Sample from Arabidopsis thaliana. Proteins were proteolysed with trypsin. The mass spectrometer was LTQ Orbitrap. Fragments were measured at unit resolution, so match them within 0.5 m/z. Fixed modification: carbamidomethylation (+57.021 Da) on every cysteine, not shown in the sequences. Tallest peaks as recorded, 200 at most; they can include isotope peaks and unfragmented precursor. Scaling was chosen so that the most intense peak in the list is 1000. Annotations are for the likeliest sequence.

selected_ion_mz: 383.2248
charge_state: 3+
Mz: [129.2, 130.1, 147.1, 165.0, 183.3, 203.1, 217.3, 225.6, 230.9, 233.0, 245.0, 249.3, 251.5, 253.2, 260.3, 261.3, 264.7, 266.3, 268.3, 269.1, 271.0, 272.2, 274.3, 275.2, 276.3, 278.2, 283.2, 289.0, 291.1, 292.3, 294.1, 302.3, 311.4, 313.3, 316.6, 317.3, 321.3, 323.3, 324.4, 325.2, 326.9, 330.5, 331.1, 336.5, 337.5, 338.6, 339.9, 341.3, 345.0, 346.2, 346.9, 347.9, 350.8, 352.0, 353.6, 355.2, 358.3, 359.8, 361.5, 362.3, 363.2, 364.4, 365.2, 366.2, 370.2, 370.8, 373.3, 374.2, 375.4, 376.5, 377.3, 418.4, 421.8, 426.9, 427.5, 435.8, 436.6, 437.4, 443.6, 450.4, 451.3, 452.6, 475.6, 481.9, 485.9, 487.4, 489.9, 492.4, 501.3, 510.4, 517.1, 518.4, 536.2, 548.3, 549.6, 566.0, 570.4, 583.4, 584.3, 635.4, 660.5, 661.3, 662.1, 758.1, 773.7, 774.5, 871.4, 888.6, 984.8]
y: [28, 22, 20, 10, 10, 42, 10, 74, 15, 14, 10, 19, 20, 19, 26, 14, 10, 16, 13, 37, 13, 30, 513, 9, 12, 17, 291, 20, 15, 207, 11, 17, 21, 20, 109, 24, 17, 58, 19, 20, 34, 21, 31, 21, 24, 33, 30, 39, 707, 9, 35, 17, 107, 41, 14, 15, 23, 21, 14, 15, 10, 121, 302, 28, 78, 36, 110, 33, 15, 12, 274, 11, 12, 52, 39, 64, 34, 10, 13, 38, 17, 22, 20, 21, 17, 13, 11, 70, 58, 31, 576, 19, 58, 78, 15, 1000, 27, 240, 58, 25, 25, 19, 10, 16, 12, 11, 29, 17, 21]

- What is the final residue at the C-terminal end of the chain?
  Lysine [K].

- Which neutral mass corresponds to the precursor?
  With 1.00728 as the proton mass, (m/z − 1.00728) × 3 = 1146.653 Da.

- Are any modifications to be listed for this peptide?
  Yes, it is modified: phosphorylation on S2.

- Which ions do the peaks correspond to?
  260.3 (y2+), 373.3 (y3+), 583.4 (y5+), 292.3 (y5++), 426.9 (y7++), 510.4 (y8++), 274.3 (b4-H2O++), 452.6 (b8-H3PO4++), 283.2 (b4++ or b5-H3PO4++), 350.8 (parent-H3PO4+++), 377.3 (parent-H2O+++), 374.2 (y3+ isotope), 584.3 (y5+ isotope)

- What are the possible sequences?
  QS[Phospho]LRPIILK
Confidence: firm, 99%

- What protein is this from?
  ABC transporter G family member 21 (ABCG21, Q7XA72), residues 61 to 69; the same sequence is also encoded elsewhere (other genes: 3).

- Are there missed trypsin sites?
  The peptide contains none.

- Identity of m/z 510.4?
  m/z 510.4 is due to y8++, that is, the last 8 residues (SLRPIILK), charge 2+.

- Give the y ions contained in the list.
  y2, y3, y5, y7 and y8.